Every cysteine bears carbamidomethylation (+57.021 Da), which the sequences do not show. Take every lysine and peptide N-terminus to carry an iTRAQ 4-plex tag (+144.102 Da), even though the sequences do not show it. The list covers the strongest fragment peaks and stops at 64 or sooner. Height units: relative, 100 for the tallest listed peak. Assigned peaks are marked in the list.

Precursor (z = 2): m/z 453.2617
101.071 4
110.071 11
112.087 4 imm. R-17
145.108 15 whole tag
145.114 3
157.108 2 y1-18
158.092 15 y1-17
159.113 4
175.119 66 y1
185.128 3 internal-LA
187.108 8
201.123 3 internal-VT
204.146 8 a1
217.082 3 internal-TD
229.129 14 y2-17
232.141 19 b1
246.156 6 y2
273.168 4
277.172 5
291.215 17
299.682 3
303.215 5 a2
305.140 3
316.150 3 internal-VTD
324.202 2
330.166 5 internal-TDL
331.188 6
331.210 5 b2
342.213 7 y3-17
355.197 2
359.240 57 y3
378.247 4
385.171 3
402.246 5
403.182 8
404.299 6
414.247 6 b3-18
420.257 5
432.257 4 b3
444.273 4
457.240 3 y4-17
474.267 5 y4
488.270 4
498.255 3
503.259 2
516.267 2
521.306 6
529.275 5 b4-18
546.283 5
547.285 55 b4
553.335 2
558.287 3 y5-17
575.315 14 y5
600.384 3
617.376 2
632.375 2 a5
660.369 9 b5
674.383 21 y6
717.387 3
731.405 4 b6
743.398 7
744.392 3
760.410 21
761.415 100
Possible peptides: {"SVTDLAR": 0.99}
Calculated mass: 904.5100 Da
Precursor error: -1.3 ppm
Matched intensity: 58%
Backbone bonds with an ion: 6 of 6
Precursor neutral mass: 904.509 Da
Order not shown by the fragments: none

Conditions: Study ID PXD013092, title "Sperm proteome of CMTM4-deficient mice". Taxonomy: Mus musculus. The sample: material: sperm; itraq mix: Cmtm4 knockout and wild type. Protease for the digest: trypsin. Spectra from Q Exactive.